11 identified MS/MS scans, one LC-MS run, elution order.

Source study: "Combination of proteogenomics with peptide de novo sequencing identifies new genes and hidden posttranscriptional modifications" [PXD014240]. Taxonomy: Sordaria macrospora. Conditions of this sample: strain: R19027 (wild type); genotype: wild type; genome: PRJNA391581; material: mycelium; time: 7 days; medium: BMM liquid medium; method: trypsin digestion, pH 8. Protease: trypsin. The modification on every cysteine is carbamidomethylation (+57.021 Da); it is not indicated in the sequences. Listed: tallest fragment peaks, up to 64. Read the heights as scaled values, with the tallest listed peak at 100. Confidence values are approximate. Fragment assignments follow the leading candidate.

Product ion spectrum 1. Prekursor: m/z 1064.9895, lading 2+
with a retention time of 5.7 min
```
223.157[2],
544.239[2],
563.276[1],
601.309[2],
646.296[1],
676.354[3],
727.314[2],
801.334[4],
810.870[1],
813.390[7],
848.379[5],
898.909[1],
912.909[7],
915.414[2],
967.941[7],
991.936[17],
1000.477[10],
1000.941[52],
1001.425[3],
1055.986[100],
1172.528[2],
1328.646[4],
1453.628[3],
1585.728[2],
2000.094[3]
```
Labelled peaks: 544.239 b4; 563.276 y5; 676.354 y6; 727.314 b11²⁺; 801.334 b6; 848.379 b13²⁺; 912.909 b14²⁺; 991.936 b16²⁺; 1000.477 y16²⁺; 1055.986 prec-H2O²⁺; 1172.528 y10; 1328.646 y11; 1453.628 b11; 1585.728 y13
Leading candidate: EREEQERETHELEESAK
Certainty: almost certain

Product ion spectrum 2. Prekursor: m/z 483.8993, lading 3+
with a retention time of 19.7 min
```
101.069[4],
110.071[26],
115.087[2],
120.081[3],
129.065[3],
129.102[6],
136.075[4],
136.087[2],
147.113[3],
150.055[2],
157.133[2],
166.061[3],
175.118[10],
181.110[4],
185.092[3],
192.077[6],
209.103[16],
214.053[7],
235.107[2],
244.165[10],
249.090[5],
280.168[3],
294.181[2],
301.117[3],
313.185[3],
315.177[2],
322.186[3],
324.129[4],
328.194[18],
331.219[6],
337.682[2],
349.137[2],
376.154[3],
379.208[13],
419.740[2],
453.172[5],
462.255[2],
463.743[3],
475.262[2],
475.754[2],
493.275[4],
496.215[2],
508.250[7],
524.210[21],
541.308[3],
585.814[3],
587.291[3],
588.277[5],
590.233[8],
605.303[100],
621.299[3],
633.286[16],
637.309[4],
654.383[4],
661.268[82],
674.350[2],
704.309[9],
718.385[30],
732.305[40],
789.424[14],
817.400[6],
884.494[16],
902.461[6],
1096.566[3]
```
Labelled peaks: 110.071 imm. H; 120.081 imm. F; 175.118 y1; 181.110 a2; 209.103 b2; 322.186 y2; 324.129 b3; 379.208 y3; 453.172 int. HDAE; 463.743 y8²⁺; 496.215 a5; 508.250 y4; 524.210 b5; 587.291 y5-H2O; 588.277 y5-NH3; 605.303 y5; 621.299 y11²⁺; 661.268 b6; 704.309 a7; 718.385 y6; 732.305 b7; 789.424 y7
Leading candidate: AHDAEHALPEGFR
Certainty: almost certain

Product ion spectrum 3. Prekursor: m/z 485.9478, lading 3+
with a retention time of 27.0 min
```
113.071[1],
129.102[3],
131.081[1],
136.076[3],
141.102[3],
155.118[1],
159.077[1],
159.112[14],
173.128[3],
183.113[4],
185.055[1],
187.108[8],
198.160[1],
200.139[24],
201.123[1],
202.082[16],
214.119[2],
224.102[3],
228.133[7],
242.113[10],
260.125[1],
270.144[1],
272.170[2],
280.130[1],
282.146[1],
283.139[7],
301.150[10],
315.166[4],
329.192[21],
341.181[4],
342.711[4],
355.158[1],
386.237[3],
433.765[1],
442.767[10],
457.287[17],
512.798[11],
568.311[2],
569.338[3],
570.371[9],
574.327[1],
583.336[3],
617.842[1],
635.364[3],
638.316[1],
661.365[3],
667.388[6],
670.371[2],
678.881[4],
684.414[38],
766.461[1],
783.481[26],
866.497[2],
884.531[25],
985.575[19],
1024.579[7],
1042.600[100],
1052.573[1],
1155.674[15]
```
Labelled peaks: 131.081 int. GT-CO; 159.077 int. GT; 159.112 a2; 173.128 int. TV-CO; 183.113 int. TV-H2O; 187.108 b2; 200.139 int. NI-CO; 201.123 int. TV; 202.082 int. SN; 214.119 int. VN; 228.133 int. NI; 242.113 int. GTT-H2O; 260.125 int. GTT; 272.170 y2; 283.139 b3-H2O; 301.150 b3; 315.166 int. SNI; 329.192 y3; 342.711 y6²⁺; 433.765 y8-H2O²⁺; 442.767 y8²⁺; 457.287 y4; 512.798 y10-H2O²⁺; 569.338 y11-H2O²⁺; 570.371 y5; 635.364 y12²⁺; 667.388 y6-NH3; 670.371 y13-NH3²⁺; 678.881 y13²⁺; 684.414 y6; 766.461 y7-NH3; 783.481 y7; 884.531 y8; 985.575 y9; 1024.579 y10-H2O; 1042.600 y10; 1155.674 y11
Leading candidate: VSNIGTTVNIKGPR
Certainty: almost certain

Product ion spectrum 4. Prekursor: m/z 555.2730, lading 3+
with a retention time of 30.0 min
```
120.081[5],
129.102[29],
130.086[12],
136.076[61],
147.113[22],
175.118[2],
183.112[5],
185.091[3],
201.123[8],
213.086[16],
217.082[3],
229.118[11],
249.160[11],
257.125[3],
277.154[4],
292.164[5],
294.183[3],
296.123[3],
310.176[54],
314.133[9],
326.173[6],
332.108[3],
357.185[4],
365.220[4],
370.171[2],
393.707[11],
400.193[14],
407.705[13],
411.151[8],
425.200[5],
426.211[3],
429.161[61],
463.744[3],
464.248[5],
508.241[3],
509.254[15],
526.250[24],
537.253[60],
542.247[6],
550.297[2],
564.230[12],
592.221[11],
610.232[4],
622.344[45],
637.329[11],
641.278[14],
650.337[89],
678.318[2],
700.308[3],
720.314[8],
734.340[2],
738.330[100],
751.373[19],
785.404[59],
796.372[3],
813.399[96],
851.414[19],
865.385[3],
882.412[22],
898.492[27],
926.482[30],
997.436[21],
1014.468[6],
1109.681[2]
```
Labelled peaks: 129.102 y1-H2O; 130.086 y1-NH3; 136.076 imm. Y; 147.113 y1; 185.091 int. PD-CO; 213.086 int. PD; 217.082 int. DT; 249.160 int. LY-CO; 277.154 int. LY; 292.164 y2-H2O; 296.123 int. PDT-H2O; 310.176 y2; 314.133 int. PDT; 326.173 int. LPD; 332.108 int. DTD; 400.193 b4; 425.200 y3; 426.211 y7²⁺; 429.161 int. PDTD; 463.744 b8²⁺; 508.241 y4-H2O; 509.254 a5; 526.250 y4; 537.253 b5; 592.221 int. PDTDY; 622.344 a6; 641.278 y5; 650.337 b6; 720.314 y6-H2O; 738.330 y6; 785.404 a7; 796.372 b7-NH3; 813.399 b7; 851.414 y7; 898.492 a8; 926.482 b8; 1014.468 y8
Leading candidate: GADRHLYLPDTDYK
Certainty: almost certain

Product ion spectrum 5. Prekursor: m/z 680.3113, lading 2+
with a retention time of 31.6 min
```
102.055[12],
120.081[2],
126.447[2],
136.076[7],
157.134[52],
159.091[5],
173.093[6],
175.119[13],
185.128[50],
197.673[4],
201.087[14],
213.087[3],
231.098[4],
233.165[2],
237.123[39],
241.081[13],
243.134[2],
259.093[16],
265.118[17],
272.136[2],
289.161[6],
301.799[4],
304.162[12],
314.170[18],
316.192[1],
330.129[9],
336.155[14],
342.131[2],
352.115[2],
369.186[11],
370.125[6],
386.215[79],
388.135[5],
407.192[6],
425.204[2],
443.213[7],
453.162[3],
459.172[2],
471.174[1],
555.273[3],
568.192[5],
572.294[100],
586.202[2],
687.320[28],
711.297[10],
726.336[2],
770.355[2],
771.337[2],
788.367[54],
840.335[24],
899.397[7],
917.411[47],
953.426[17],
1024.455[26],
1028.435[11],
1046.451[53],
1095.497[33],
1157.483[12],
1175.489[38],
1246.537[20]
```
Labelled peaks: 102.055 imm. E; 157.134 a2; 159.091 imm. W; 173.093 int. AE-CO; 175.119 y1; 185.128 b2; 201.087 int. AE; 213.087 int. ET-H2O; 231.098 int. ET; 241.081 int. EE-H2O; 259.093 int. EE; 272.136 y2-NH3; 289.161 y2; 314.170 b3; 330.129 int. AEE; 369.186 y3-NH3; 370.125 int. EEE-H2O; 386.215 y3; 388.135 int. EEE; 425.204 b4-H2O; 443.213 b4; 459.172 int. AEEE; 572.294 y4; 687.320 y5; 770.355 y6-H2O; 771.337 y6-NH3; 788.367 y6; 899.397 y7-H2O; 917.411 y7; 1028.435 y8-H2O; 1046.451 y8; 1157.483 y9-H2O; 1175.489 y9; 1246.537 y10
Leading candidate: LAEEETDWPNR
Certainty: almost certain

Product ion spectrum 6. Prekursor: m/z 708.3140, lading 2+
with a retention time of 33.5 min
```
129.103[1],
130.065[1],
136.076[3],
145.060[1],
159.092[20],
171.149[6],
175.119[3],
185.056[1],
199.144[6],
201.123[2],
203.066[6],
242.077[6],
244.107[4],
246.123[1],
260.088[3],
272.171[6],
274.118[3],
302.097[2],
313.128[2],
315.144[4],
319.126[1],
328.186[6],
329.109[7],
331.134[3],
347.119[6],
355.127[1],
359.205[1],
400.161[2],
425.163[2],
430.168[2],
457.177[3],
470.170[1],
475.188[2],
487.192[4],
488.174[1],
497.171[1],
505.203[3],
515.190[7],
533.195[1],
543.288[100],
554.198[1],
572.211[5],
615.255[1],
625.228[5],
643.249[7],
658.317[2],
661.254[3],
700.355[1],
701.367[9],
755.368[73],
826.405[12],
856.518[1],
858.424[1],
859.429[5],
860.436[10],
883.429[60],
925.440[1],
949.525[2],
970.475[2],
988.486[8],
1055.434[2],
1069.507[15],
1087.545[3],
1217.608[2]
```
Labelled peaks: 145.060 int. SG; 159.092 imm. W; 175.119 y1; 185.056 b2-H2O; 203.066 b2; 242.077 b3-H2O; 244.107 int. WG; 246.123 int. SW-CO; 260.088 b3; 272.171 y2; 274.118 int. SW; 315.144 int. WGA; 319.126 a4; 329.109 b4-H2O; 347.119 b4; 359.205 y3; 505.203 a5; 515.190 b5-H2O; 533.195 b5; 543.288 y5; 572.211 b6-H2O; 643.249 b7-H2O; 658.317 y6; 661.254 b7; 755.368 y7; 826.405 y8; 883.429 y9; 1069.507 y10
Leading candidate: DSGSWGAPDPSSPR
Certainty: almost certain

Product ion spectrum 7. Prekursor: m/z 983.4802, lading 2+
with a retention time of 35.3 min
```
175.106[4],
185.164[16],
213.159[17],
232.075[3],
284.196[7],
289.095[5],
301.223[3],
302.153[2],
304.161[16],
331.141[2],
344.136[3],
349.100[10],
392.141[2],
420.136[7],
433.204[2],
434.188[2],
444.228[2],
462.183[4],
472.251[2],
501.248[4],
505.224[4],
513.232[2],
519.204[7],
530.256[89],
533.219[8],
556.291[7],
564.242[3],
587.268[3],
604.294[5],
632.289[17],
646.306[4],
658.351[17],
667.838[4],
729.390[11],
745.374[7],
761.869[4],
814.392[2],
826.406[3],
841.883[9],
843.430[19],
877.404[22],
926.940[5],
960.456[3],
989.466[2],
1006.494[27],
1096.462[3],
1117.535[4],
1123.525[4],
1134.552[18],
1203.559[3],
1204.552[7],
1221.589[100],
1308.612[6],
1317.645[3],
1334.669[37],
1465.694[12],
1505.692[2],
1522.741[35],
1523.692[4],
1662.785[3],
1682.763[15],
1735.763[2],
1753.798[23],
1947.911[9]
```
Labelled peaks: 185.164 a2; 213.159 b2; 232.075 int. AC; 284.196 b3; 289.095 int. ACG; 302.153 int. GMI; 304.161 y2; 331.141 int. VAC; 349.100 int. CGM; 420.136 int. ACGM; 433.204 y3; 444.228 b4; 462.183 int. CGMI; 501.248 b5; 513.232 y4-NH3; 530.256 y4; 604.294 a6; 632.289 b6; 658.351 y5; 667.838 y11²⁺; 729.390 y6; 745.374 b7; 761.869 y13²⁺; 814.392 b8-H2O; 826.406 y7-NH3; 841.883 y14²⁺; 843.430 y7; 877.404 y15²⁺; 926.940 y16²⁺; 960.456 b9; 989.466 y8-NH3; 1006.494 y8; 1117.535 y9-NH3; 1123.525 b10; 1134.552 y9; 1204.552 y10-NH3; 1221.589 y10; 1308.612 b12; 1317.645 y11-NH3; 1334.669 y11; 1505.692 y13-NH3; 1522.741 y13; 1662.785 b15; 1682.763 y14; 1753.798 y15
Leading candidate: IVACGMISQYNAKPEER
Certainty: almost certain

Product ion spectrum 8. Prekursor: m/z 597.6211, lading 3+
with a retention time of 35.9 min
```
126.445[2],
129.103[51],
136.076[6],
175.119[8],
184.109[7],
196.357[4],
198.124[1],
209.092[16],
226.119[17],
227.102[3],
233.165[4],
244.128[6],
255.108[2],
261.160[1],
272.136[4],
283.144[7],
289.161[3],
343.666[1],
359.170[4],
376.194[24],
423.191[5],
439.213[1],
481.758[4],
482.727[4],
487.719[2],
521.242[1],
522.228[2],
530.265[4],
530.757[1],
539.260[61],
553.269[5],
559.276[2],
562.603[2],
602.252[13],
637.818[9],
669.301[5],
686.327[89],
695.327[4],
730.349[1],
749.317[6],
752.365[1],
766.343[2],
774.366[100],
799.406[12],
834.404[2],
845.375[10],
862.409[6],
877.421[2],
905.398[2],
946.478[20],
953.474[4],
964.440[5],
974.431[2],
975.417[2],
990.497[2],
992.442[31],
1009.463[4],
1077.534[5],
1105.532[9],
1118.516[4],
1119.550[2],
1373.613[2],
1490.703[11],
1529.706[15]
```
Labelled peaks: 136.076 imm. Y; 175.119 y1; 226.119 b2-H2O; 227.102 b2-NH3; 233.165 int. FI-CO; 244.128 b2; 261.160 int. FI; 272.136 y2-NH3; 283.144 b3-H2O; 289.161 y2; 343.666 y5²⁺; 359.170 y3-NH3; 376.194 y3; 423.191 b8²⁺; 487.719 b9-H2O²⁺; 521.242 y4-H2O; 522.228 y4-NH3; 539.260 y4; 553.269 b10²⁺; 559.276 y14³⁺; 637.818 y10²⁺; 669.301 y5-NH3; 686.327 y5; 695.327 y11²⁺; 730.349 b7; 774.366 y13²⁺; 799.406 y6; 845.375 b8; 946.478 y7; 974.431 b9-H2O; 975.417 b9-NH3; 992.442 b9; 1077.534 a10; 1105.532 b10; 1118.516 y9; 1490.703 y12; 1529.706 y13-H2O
Leading candidate: DKGTDRGDFIFYSNR
Certainty: almost certain

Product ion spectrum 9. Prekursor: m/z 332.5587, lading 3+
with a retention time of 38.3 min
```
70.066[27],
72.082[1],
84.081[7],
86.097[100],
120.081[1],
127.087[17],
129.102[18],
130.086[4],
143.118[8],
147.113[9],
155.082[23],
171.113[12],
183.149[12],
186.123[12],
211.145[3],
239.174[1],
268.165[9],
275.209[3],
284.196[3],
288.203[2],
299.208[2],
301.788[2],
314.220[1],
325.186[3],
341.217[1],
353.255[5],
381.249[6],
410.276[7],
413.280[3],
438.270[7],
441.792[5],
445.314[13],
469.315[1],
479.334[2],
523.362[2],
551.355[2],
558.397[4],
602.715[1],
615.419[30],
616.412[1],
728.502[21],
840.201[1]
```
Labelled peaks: 70.066 imm. P; 84.081 imm. K-NH3; 86.097 imm. L/I; 127.087 int. GP-CO; 129.102 y1-H2O; 130.086 y1-NH3; 143.118 a2; 147.113 y1; 155.082 int. GP; 171.113 b2; 183.149 int. PL-CO; 186.123 int. GK; 211.145 int. PL; 268.165 b3; 275.209 y2; 284.196 int. LGL; 299.208 int. IGK; 314.220 y3-H2O; 325.186 int. GPLG; 341.217 int. GLIG; 353.255 a4; 381.249 b4; 410.276 a5; 413.280 y8²⁺; 438.270 b5; 441.792 y9²⁺; 445.314 y4; 523.362 a6; 551.355 b6; 558.397 y5; 615.419 y6; 728.502 y7
Leading candidate: LGPLGLIGKK
Certainty: almost certain

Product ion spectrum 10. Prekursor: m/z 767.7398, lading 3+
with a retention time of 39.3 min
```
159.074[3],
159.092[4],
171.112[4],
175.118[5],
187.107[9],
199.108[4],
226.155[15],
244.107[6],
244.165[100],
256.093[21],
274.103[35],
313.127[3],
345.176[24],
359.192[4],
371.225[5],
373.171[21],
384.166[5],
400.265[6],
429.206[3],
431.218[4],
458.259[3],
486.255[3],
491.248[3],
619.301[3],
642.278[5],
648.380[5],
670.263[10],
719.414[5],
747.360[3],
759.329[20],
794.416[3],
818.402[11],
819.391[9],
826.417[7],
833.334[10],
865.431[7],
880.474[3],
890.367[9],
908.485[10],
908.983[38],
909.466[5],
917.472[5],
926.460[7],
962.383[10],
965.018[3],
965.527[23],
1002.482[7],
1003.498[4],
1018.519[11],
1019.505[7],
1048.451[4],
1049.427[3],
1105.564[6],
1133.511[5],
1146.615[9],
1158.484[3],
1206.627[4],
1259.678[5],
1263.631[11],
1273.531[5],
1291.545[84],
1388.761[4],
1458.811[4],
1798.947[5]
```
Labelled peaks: 159.074 b2; 256.093 b3-H2O; 274.103 b3; 345.176 a4; 359.192 y3-H2O; 373.171 b4; 429.206 int. QTAQ; 458.259 a5; 486.255 b5; 491.248 y4; 619.301 y5; 747.360 y6; 818.402 y7; 908.485 y17²⁺; 917.472 y8; 965.018 y18²⁺; 1018.519 y9; 1146.615 y10; 1259.678 y11; 1458.811 y13; 1798.947 y17-NH3
Leading candidate: ASDVIGAQTAQLKTVAQQNTEK
Certainty: almost certain
Likely interfering peptide: GWSAMHYETLDPK (2+, m/z 767.85): 244.107 b2; 244.165 y2; 833.334 b7; 865.431 y7; 962.383 b8; 1002.482 y8; 1291.545 b11

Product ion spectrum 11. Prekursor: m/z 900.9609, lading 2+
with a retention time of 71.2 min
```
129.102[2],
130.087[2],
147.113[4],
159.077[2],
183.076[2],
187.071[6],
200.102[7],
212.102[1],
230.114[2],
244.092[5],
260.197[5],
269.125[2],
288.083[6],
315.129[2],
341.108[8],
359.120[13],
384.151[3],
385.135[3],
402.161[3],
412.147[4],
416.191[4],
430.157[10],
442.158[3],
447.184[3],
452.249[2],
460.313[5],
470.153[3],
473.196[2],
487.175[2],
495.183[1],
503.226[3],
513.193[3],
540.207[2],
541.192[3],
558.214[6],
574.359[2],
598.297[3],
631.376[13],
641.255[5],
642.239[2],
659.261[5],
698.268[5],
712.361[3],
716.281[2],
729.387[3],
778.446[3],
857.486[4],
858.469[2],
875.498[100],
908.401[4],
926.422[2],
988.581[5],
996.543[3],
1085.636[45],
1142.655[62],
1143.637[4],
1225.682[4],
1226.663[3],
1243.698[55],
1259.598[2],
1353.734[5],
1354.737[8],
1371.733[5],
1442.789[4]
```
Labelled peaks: 129.102 y1-H2O; 130.087 y1-NH3; 147.113 y1; 159.077 a2; 187.071 b2; 200.102 int. AQ; 212.102 int. QT-H2O; 230.114 int. QT; 244.092 b3; 260.197 y2; 288.083 int. DGD; 315.129 int. DAQ; 341.108 b4-H2O; 359.120 b4; 402.161 a5; 412.147 b5-H2O; 416.191 int. PFGN; 430.157 b5; 460.313 y4; 503.226 int. PFGNS; 540.207 b6-H2O; 541.192 b6-NH3; 558.214 b6; 574.359 y5; 631.376 y6; 641.255 b7-H2O; 642.239 b7-NH3; 659.261 b7; 698.268 b8-H2O; 716.281 b8; 778.446 y7; 857.486 y8-H2O; 858.469 y8-NH3; 875.498 y8; 908.401 b10-H2O; 926.422 b10; 988.581 y9; 1085.636 y10; 1142.655 y11; 1225.682 y12-H2O; 1226.663 y12-NH3; 1243.698 y12; 1354.737 y13-NH3; 1442.789 y14
Leading candidate: ADGDAQTGPLPFGNSLLK
Certainty: almost certain